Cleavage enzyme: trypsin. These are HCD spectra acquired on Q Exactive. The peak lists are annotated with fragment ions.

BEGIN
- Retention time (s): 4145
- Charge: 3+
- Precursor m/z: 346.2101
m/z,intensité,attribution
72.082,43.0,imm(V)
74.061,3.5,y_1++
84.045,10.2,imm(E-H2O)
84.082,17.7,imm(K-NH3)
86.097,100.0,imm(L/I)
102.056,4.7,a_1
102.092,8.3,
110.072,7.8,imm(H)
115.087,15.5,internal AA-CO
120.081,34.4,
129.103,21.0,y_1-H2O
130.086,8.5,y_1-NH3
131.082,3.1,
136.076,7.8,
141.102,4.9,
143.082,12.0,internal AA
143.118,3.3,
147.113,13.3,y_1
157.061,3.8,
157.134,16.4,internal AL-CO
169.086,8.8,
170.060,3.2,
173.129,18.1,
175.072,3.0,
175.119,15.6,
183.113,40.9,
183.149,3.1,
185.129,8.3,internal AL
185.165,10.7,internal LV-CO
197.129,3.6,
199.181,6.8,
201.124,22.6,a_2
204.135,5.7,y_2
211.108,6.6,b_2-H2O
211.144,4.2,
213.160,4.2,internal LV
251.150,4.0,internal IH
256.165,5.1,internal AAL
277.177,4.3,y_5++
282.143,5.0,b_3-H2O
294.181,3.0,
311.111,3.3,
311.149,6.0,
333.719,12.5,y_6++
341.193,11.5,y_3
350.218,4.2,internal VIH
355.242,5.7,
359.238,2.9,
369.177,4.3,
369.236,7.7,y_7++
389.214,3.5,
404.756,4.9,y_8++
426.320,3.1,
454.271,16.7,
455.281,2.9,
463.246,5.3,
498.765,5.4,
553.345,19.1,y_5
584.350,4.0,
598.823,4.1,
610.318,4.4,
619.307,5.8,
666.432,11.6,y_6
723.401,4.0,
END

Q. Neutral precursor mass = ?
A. (m/z − 1.00728) × 3 = 1035.608 Da.

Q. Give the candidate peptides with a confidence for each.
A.
  EVAALVIHGK (confidence 99%)

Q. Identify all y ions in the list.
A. y1, y2, y3, y5, y6, y7 and y8.